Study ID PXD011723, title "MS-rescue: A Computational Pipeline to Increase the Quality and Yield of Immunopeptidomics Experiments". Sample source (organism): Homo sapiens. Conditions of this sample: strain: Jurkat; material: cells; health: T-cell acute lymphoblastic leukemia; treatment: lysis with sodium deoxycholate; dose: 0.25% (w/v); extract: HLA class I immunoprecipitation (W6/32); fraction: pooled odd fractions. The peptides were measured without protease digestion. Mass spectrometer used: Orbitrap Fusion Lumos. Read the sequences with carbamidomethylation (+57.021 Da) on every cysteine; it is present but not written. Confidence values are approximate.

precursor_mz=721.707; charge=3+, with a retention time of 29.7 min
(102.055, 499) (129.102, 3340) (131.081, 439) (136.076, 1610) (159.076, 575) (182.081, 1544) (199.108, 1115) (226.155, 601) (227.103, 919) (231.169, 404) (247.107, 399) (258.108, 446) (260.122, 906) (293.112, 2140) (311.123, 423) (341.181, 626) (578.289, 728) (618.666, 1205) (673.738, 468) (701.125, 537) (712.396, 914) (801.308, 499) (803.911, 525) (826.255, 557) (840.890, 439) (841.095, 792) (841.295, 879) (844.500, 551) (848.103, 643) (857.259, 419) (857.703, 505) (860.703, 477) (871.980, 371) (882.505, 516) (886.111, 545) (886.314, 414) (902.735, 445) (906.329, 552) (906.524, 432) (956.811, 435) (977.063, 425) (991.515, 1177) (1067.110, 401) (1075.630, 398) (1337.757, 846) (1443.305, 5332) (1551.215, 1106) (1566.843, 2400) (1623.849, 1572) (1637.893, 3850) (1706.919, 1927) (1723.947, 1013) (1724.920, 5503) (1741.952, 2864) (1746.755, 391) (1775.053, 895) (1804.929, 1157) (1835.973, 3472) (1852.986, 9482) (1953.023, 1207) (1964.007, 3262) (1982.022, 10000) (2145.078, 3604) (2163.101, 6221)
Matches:
1. SATVGPKAPSGGKKATQASQEY (0.90)
PTMs: none
Formula: C92H151N27O33
Calculated mass: 2162.0968 Da
Matched intensity: 61%
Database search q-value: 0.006
Protein: Histone H2AX (H2AX, P16104)
Protein's organism: Homo sapiens
Stretches of unproven order: S1-A2, G5-A8, P9-A15, T16-Q17
Peak annotations: 182.081: y1; 311.123: y2; 1804.929: y18; 159.076: b2; 260.122: b3; 712.396: b8; 1337.757: b15; 1566.843: b17; 1637.893: b18; 1724.920: b19; 1852.986: b20; 1982.022: b21; 991.515: b21(2+); 293.112: y2-H2O; 341.181: b4-H2O; 1706.919: b19-H2O; 1835.973: b20-NH3; 1964.007: b21-H2O; 131.081: a2; 2163.101: precursor; 226.155: internal PK; 258.108: internal QE; 102.055: imm(E); 136.076: imm(Y)